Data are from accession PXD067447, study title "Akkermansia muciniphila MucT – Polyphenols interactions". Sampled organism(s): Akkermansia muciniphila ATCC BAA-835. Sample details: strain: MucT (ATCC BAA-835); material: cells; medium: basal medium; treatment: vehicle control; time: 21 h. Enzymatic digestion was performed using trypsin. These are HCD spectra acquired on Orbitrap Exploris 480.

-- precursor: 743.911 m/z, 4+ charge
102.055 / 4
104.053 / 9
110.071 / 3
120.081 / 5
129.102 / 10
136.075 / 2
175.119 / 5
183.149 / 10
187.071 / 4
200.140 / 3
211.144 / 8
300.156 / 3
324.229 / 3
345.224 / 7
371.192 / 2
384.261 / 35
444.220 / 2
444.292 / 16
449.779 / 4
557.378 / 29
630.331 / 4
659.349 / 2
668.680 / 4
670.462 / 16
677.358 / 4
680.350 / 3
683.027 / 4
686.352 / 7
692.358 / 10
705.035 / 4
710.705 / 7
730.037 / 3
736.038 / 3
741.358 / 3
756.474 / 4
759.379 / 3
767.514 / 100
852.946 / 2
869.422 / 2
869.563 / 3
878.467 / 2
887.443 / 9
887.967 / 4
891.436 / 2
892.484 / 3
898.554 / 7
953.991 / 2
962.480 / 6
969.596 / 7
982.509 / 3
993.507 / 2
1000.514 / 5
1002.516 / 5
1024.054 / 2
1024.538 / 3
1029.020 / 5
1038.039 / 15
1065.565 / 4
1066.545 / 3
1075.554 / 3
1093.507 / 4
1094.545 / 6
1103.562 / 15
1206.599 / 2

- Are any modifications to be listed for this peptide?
  Negative.

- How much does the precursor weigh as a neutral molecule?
  It is 2971.615 Da, since (m/z − 1.00728) × 4 gives that value.

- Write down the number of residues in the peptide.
  A total of 27 residues.

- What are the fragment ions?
  - y1+, 175.119
- y3+, 345.224
- y4+, 444.292
- y5+, 557.378
- y6+, 670.462
- y7+, 767.514
- y7++, 384.261
- y8+, 898.554
- y8++, 449.779
- y9+, 969.596
- b2+, 187.071
- b3+, 300.156
- b4+, 371.192
- b6+, 630.331
- b8++, 444.220
- b9+, 1000.514
- b18++, 1002.516
- b18+++, 668.680
- b19++, 1038.039
- b19+++, 692.358
- b20++, 1103.562
- b20+++, 736.038
- y13-H2O++, 677.358
- b7-H2O+, 741.358
- b8-H2O+, 869.422
- b9-H2O+, 982.509
- b16-H2O++, 878.467
- b18-H2O++, 993.507
- b19-H2O++, 1029.020
- b20-H2O++, 1094.545
- a1+, 102.055
- int PL-CO, 183.149
- int AK, 200.140
- int PL, 211.144
- int PLL, 324.229
- M immonium, 104.053
- F immonium, 120.081

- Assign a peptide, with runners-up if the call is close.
  EGIAKMEQILGRKFGDTEAMPLLVAVR
ID confidence: high

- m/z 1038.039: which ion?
  The peak at m/z 1038.039 comes from b19++, that is, the first 19 residues (EGIAKMEQILGRKFGDTEA), charge 2+.